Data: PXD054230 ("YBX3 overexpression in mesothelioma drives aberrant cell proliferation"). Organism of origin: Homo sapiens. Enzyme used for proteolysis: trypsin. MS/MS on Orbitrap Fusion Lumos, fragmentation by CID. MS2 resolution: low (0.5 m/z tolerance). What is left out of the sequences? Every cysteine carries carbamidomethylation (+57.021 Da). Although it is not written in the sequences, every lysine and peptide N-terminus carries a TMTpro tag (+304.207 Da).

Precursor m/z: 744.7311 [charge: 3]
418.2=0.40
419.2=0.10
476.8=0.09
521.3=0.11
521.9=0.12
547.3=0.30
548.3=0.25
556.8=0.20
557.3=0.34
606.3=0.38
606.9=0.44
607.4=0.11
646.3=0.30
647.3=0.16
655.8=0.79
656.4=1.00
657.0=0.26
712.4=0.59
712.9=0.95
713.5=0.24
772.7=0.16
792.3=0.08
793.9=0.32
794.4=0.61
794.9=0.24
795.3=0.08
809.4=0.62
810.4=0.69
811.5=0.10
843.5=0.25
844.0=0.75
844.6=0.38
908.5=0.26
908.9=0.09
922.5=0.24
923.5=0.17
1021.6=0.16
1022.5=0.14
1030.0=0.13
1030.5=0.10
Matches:
* GSTTATFAAVVLYVENER, probable, 90%
PTMs: only the fixed ones | Chemical formula: C93[13C]7H159N23[15N]2O32 | Calculated mass: 2231.1759 Da | From protein: Glucose-6-phosphate 1-dehydrogenase (G6PD, P11413) | Taxon: Homo sapiens | Measured neutral mass: 2231.171 Da
Ions assigned: y3 at 418.2, y3 isotope at 419.2, y4 at 547.3, b9^2 at 556.8, b10^2 at 606.3, y5 at 646.3, y5 isotope at 647.3, b11^2 at 655.8, b12^2 at 712.4, y6-NH3 at 792.3, b13^2 at 794.4, y6 at 809.4, b14^2 at 844.0, b15^2 at 908.5, y7 at 922.5, y7 isotope at 923.5, y8 at 1021.6, b17^2 at 1030.0